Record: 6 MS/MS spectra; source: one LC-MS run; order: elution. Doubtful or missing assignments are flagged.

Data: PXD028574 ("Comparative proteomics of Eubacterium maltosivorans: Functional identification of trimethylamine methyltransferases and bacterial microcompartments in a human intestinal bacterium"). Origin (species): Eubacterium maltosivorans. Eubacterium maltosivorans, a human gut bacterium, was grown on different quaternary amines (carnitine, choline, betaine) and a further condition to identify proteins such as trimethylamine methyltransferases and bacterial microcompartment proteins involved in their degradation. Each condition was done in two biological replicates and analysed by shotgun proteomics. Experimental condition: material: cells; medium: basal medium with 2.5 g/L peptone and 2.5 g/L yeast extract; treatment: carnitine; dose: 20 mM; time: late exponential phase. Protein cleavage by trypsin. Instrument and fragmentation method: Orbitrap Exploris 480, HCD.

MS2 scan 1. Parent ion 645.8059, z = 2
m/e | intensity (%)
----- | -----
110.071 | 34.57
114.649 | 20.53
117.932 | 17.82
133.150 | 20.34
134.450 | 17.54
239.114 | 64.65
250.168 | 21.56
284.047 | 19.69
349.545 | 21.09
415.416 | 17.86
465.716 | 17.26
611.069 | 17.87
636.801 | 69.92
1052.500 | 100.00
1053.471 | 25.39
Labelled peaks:
  1052.500 y10
  239.114 b2
  636.801 precursor-H2O^2
  110.071 imm. H
Proposed peptide: HTPSAFNSQSSK 0.60

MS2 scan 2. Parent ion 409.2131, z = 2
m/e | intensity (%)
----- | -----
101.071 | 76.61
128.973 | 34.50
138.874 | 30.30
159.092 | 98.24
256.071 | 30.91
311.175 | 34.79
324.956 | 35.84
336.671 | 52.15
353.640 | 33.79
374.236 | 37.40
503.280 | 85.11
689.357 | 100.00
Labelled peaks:
  374.236 y4
  503.280 y5
  689.357 y6
  336.671 y6-NH3^2
  101.071 a2
  159.092 imm. W
Proposed peptide: GAWEAGVK 0.90
Modifications: none; Molecular formula: C37H56N10O11; Cleavages seen: 3 of 7; Order not fixed by the main ion series: G1-A2, A5-K8

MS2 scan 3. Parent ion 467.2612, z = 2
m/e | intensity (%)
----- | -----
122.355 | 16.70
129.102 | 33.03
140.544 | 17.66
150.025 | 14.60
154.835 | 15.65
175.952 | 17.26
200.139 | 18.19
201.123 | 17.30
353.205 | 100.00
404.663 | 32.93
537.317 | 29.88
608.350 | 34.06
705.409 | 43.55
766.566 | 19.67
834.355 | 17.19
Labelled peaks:
  537.317 y4
  608.350 y5
  705.409 y6
  353.205 y6^2
  129.102 y1-H2O
  201.123 a2
Proposed peptide: LDPASFRK 0.90
Modifications: none; Molecular formula: C42H68N12O12; Cleavages seen: 3 of 7; Order not fixed by the main ion series: L1-D2, S5-K8

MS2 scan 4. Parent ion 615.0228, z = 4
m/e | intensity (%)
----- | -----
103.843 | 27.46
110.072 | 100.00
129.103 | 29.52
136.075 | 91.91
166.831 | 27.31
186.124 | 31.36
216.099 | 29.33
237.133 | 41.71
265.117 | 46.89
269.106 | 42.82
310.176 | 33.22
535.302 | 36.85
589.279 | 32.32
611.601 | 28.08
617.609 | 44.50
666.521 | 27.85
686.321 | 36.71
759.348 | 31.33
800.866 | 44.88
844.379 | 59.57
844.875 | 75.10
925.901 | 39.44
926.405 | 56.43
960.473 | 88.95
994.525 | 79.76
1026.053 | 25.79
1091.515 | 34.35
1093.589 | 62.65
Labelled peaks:
  535.302 y4
  589.279 y10^2
  686.321 y12^2
  800.866 y14^2
  844.379 y15^2
  925.901 y16^2
  617.609 y16^3
  265.117 a2
  216.099 int TN
  110.072 imm. H
  136.075 imm. Y
  844.875 y15^2 13C
  926.405 y16^2 13C
Proposed peptide: EYTNVYSNDGHNVDNAETMKR 0.90
Modifications: none; Molecular formula: C101H153N31O39S; Cleavages seen: 6 of 20; Order not fixed by the main ion series: E1-V5, N8-D9, G10-H11, N12-E17, T18-R21

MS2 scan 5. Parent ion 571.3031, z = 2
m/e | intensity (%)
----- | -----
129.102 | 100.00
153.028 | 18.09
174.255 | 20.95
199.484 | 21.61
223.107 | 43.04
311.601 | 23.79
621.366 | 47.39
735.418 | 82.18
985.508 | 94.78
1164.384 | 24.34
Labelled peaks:
  621.366 y5
  735.418 y6
  985.508 y8
  129.102 a2
Proposed peptide: GVSYNAYVLR 0.90
Modifications: none; Molecular formula: C52H80N14O15; Cleavages seen: 3 of 9; Order not fixed by the main ion series: G1-V2, S3-Y4, A6-R10

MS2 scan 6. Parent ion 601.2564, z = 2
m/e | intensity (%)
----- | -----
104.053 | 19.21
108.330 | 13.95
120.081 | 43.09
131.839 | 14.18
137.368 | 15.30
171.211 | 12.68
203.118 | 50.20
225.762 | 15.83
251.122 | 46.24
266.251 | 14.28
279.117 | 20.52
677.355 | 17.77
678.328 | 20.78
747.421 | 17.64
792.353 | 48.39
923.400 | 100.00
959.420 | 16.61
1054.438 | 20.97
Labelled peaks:
  792.353 y6
  923.400 y7
  1054.438 y8
  279.117 b2
  251.122 a2
  104.053 imm. M
  120.081 imm. F
Proposed peptide: FMMDEEMLR 0.90
Modifications: none; Molecular formula: C50H80N12O16S3; Cleavages seen: 3 of 8; Order not fixed by the main ion series: D4-R9